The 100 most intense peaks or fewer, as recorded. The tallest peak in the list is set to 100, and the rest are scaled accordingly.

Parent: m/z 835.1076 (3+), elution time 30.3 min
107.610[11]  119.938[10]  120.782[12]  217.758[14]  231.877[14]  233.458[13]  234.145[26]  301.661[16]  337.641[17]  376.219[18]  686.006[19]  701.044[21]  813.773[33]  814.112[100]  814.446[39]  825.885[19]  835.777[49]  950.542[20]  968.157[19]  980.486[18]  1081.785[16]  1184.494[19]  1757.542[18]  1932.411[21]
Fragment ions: 234.145 y2 +SK; 376.219 y4 +AA; 950.542 b9; 813.773 precursor-CH4SO+++
Possible sequences:
* VGERQPLLGPPESM(ox)REHVVAASK [possible, 60%]
Neutral mass: 2502.301 Da

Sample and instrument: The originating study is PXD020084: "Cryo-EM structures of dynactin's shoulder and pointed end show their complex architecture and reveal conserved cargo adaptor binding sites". Organism of origin: Homo sapiens. Sample details: run type: fraction series; material: purified dynactin complex from brain; treatment: BS3 crosslinking; dose: 1.5 mM BS3; time: 2 hours crosslinking at 4 °C; extract: strong cation exchange crosslink enrichment; fraction: SCX fractions 22-23. Digestion: trypsin. These spectra were measured on Orbitrap Fusion Lumos.